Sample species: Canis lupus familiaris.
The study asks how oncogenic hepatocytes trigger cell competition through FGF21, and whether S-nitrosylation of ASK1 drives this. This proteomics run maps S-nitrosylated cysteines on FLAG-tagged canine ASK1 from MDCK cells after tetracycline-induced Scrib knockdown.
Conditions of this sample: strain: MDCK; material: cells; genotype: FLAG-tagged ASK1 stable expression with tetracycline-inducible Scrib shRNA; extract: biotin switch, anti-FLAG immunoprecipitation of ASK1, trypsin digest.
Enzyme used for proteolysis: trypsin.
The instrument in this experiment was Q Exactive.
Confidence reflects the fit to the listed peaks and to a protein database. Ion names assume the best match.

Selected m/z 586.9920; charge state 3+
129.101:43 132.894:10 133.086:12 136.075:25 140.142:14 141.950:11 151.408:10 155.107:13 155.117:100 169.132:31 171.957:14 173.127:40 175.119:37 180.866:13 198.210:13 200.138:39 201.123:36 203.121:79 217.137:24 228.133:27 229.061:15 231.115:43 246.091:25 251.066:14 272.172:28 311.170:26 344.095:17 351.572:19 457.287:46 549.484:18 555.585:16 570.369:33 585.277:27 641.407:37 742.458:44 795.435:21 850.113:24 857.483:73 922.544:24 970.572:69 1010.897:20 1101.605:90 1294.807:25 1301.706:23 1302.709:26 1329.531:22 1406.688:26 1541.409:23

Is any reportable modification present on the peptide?
No, none to report.

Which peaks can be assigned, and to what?
  173.127 internal TV-28
  175.119 y1
  200.138 internal NL-28
  201.123 internal TV
  203.121 a2
  228.133 internal NL
  231.115 b2
  246.091 internal MN
  272.172 y2
  457.287 y4
  570.369 y5
  641.407 y6
  742.458 y7
  857.483 y8
  970.572 y9
  1101.605 y10

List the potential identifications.
VMNLTVMLDTALGKPR - secure

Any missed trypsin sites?
The peptide contains none.

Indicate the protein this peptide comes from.
NudC domain-containing protein 1 (A0A8C0S184), residues 84 to 99 (other genes whose proteins hold it: 3).